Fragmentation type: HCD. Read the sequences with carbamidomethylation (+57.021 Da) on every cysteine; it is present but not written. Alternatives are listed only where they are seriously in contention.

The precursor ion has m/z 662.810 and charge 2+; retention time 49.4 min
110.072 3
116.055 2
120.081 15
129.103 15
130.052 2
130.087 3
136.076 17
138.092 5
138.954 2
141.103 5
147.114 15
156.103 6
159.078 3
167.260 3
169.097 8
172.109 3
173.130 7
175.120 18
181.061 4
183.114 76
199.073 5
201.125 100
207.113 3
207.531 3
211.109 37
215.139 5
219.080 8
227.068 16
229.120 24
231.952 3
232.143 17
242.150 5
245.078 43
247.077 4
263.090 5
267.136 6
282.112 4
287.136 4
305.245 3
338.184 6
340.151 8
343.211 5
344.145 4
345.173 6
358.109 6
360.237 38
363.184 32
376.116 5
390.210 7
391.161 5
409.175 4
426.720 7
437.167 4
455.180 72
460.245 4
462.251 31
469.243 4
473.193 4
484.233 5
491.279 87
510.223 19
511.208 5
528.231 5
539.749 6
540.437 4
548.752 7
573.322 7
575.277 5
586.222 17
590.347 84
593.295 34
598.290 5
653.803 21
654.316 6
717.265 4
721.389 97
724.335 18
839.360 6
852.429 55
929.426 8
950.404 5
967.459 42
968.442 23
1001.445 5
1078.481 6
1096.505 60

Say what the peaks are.
147.114 [y(1)], 360.237 [y(3)], 491.279 [y(4)], 590.347 [y(5)], 721.389 [y(6)], 852.429 [y(7)], 426.720 [y(7)++], 967.459 [y(8)], 484.233 [y(8)++], 1096.505 [y(9)], 548.752 [y(9)++], 598.290 [y(10)++], 229.120 [b(2)], 473.193 [b(4)], 129.103 [y(1)-H2O], 130.087 [y(1)-NH3], 343.211 [y(3)-NH3], 573.322 [y(5)-NH3], 1078.481 [y(9)-H2O], 539.749 [y(9)-H2O++], 211.109 [b(2)-H2O], 340.151 [b(3)-H2O], 455.180 [b(4)-H2O], 586.222 [b(5)-H2O], 717.265 [b(6)-H2O], 201.125 [a(2)], 653.803 [precursor-H2O++], 219.080 [int. DM-CO], 227.068 [int. ED-H2O], 245.078 [int. ED], 247.077 [int. DM], 263.090 [int. MM], 344.145 [int. VED], 345.173 [int. MGR]

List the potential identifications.
EVEDMMVMGRK, 0.99

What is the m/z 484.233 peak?
mz=484.233; ion=y(8)++; description=the last 8 residues (DMMVMGRK), charge 2+

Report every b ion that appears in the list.
b2 and b4.